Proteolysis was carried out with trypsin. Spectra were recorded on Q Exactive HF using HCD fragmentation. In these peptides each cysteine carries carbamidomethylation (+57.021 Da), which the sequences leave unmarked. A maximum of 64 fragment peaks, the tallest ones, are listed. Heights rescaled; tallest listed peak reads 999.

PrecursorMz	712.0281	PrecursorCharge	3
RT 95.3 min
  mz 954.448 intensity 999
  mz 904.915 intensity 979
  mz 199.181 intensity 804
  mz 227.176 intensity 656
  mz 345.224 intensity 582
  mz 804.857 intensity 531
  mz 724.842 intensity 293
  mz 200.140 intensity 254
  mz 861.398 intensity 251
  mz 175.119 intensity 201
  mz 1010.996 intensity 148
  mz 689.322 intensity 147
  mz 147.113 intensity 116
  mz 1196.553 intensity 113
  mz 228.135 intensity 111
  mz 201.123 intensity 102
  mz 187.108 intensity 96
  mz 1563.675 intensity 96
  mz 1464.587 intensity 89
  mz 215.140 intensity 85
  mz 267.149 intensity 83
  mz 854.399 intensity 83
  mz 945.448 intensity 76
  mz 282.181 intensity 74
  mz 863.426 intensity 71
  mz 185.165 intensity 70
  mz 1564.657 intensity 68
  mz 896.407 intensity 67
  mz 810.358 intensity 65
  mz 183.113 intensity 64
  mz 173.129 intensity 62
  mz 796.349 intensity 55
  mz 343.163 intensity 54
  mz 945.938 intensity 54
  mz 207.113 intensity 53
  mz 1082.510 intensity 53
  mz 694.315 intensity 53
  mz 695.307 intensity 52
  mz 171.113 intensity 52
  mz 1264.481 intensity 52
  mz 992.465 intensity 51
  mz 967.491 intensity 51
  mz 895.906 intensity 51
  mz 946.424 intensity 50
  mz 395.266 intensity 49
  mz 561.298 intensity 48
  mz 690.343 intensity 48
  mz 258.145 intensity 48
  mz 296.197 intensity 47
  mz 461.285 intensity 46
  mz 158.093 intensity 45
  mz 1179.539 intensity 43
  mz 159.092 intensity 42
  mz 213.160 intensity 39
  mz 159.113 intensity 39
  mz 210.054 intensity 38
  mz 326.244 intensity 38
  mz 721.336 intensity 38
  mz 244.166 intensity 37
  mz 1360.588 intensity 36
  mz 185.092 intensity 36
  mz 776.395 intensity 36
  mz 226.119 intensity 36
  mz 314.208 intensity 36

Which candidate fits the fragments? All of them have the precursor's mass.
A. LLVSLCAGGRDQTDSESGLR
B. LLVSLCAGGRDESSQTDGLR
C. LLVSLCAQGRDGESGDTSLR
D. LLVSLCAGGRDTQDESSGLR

The answer is B.

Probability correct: 99%
Ions assigned: y1 (175.119), y3 (345.224), y5 (561.298), y7 (776.395), y8 (863.426), y9 (992.465), y13++ (689.322), y14++ (724.842), y15++ (804.857), y16++ (861.398), y17++ (904.915), y18++ (954.448), y19++ (1010.996), b2 (227.176), b3 (326.244), y1-NH3 (158.093), y15-NH3++ (796.349), y17-H2O++ (895.906), y17-NH3++ (896.407), y18-H2O++ (945.448), y18-NH3++ (945.938), b4-H2O (395.266), a2 (199.181), internal VS-CO (159.113), internal GL (171.113), internal SL-CO (173.129), internal SL-H2O (183.113), internal LV-CO (185.165), internal VS (187.108), internal SL (201.123), internal LV (213.160)